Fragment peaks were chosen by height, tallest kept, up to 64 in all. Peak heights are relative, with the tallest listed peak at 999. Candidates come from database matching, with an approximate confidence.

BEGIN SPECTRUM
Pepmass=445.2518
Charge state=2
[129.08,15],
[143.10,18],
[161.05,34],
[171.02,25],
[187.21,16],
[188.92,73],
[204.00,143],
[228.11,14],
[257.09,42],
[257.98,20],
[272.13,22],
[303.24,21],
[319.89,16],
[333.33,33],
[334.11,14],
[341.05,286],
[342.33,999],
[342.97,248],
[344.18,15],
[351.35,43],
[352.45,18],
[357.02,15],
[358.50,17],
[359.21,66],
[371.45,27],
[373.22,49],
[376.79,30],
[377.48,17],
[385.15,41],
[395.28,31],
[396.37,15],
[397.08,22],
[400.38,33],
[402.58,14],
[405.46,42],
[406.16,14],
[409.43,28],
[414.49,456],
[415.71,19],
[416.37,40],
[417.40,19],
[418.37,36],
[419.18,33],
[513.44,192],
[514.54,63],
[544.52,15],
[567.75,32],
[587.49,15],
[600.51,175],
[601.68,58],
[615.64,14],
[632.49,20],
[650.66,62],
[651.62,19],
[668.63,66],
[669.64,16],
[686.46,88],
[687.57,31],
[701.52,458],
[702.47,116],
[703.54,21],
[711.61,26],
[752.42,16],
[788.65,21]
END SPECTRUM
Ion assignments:
701.52: y5
359.21: b3 +TSK[Acetyl]
600.51: b5 +AK[Acetyl]
272.13: y2-H2O
513.44: y4-H2O
341.05: b3-H2O
161.05: a2
514.54: y4-H2O M+1
601.68: b5 M+1
702.47: y5 M+1
Proposed sequence: TSK[Acetyl]AK[Acetyl]TK[Acetyl] [55%] or [Acetyl]-TSKAK[Acetyl]TK[Acetyl] [40%]

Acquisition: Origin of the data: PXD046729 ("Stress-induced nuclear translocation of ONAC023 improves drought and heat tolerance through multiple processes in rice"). Sample origin: Oryza sativa. Conditions of this sample: strain: Zhonghua 11 (japonica); material: seedlings; extract: anti-FLAG immunoprecipitation, in-gel trypsin digest. The mass spectrometer was LTQ Orbitrap Velos. Low-resolution MS/MS; allow 0.5 m/z on fragment masses.